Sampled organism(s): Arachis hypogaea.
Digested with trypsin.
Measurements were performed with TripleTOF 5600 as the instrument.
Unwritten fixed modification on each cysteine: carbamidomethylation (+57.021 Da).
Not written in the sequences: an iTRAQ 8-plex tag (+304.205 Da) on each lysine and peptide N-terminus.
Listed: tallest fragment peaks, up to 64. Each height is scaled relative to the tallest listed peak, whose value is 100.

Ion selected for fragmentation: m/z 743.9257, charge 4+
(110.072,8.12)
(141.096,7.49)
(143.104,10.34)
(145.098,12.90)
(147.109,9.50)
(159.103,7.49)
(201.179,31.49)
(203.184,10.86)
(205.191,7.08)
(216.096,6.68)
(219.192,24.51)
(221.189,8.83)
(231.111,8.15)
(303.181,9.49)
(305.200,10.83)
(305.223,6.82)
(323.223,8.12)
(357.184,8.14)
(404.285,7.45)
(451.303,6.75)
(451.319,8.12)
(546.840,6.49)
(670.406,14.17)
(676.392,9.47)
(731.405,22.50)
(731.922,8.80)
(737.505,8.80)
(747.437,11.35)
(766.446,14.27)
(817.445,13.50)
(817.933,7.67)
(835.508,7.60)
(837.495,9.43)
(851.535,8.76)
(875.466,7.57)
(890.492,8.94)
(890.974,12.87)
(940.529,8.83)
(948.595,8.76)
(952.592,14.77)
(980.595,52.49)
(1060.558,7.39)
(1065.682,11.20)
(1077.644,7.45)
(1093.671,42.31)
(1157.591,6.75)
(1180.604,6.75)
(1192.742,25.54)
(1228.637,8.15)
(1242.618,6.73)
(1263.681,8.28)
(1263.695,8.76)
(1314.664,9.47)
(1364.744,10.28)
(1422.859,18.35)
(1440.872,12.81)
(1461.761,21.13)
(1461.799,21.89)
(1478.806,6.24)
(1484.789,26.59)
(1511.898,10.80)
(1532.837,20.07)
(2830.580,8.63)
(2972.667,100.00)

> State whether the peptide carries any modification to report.
No, there is none to report.

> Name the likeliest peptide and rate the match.
1) KNEIVFTAPTGEEINNRK | 99%

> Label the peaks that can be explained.
451.319 → y1
670.406 → b6^2
731.405 → y10^2
737.505 → b1
747.437 → b8-H2O^2
817.445 → y12^2
835.508 → y4
890.974 → y13^2
940.529 → y14^2
948.595 → y5
952.592 → a3
980.595 → b3
1065.682 → a4
1077.644 → y6
1093.671 → b4
1192.742 → b5
1263.695 → y8
1364.744 → y9
1422.859 → b7-H2O
1440.872 → b7
1461.799 → y10
1511.898 → b8
1532.837 → y11

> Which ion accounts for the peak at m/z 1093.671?
Peak at m/z 1093.671, assigned b4: the first 4 residues (KNEI), charge 1+.